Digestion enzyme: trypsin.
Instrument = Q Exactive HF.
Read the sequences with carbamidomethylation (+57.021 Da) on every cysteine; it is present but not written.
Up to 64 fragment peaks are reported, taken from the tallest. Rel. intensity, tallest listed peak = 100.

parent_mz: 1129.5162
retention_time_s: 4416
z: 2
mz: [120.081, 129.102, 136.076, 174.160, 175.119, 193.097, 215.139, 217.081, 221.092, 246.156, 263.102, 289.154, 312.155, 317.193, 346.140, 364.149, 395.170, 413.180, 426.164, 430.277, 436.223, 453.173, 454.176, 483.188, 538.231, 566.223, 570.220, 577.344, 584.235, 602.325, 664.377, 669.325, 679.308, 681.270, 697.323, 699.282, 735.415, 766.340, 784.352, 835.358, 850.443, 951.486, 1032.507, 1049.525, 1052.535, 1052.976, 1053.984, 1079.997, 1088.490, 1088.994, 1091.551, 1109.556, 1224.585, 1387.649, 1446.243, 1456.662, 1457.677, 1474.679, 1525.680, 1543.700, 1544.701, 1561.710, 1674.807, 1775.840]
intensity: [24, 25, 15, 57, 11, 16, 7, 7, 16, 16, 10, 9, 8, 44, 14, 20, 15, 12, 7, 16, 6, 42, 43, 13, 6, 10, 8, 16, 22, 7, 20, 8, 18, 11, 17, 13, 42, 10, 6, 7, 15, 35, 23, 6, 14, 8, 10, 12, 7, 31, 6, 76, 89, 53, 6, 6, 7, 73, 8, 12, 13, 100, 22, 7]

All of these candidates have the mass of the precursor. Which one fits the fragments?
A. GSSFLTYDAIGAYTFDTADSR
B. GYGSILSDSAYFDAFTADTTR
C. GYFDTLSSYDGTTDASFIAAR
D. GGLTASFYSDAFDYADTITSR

The answer is C. Compare the matched b and y ions: 2 for A, 2 for B, 22 for C and 1 for D.

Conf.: 0.99
Labelled peaks:
120.081	immonium F
136.076	immonium Y
175.119	y1
193.097	a2
215.139	TL internal
217.081	DT internal
221.092	b2
246.156	y2
263.102	FD internal
317.193	y3
346.140	FDT-H2O internal
364.149	FDT internal
426.164	YFD internal
430.277	y4
483.188	b4
566.223	b5-H2O
577.344	y5
584.235	b5
664.377	y6
669.325	a6
679.308	b6-H2O
697.323	b6
735.415	y7
766.340	b7-H2O
784.352	b7
850.443	y8
951.486	y9
1052.535	y10
1091.551	y11-H2O
1109.556	y11
1224.585	y12
1387.649	y13
1456.662	y14-H2O
1457.677	y14-H2O iso1
1474.679	y14
1543.700	y15-H2O
1544.701	y15-H2O iso1
1561.710	y15
1674.807	y16
1775.840	y17